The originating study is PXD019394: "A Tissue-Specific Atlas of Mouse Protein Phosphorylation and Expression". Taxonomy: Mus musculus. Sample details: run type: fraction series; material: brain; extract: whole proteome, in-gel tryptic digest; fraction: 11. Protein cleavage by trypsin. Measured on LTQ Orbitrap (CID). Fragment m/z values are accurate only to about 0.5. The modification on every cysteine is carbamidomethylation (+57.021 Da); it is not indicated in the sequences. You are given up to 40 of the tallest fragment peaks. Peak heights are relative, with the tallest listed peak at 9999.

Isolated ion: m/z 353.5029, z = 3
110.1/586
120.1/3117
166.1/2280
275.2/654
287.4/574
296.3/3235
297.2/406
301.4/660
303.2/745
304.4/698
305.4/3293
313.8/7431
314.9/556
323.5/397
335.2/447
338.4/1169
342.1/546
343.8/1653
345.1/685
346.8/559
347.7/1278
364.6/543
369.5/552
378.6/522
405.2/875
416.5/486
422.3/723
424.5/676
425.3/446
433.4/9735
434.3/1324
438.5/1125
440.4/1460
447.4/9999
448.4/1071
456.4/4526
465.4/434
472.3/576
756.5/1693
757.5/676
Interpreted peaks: 447.4 [b6++]; 433.4 [b3]; 313.8 [y4++]; 456.4 [y6++]; 120.1 [imm F]; 166.1 [y1]; 756.5 [b5]; 440.4 [y3]; 434.3 [b3 M+1]; 347.7 [parent-H2O+++]; 438.5 [b6-H2O++]; 405.2 [a3]; 303.2 [y2]; 422.3 [y3-H2O]; 757.5 [b5 M+1]; 301.4 [b4-H2O++]; 110.1 [imm H]; 287.4 [b2-NH3]
Suggested sequence: FREWHHF, probability 99%
PTMs: none
Formula: C52H63N15O10
Monoisotopic mass: 1057.4882 Da
Cleavages seen: 5 of 6
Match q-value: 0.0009
Organism: Mus musculus
Measured neutral mass: 1057.487 Da
Termini: one end was not made by the enzyme
Residues the ladder does not order: R2-E3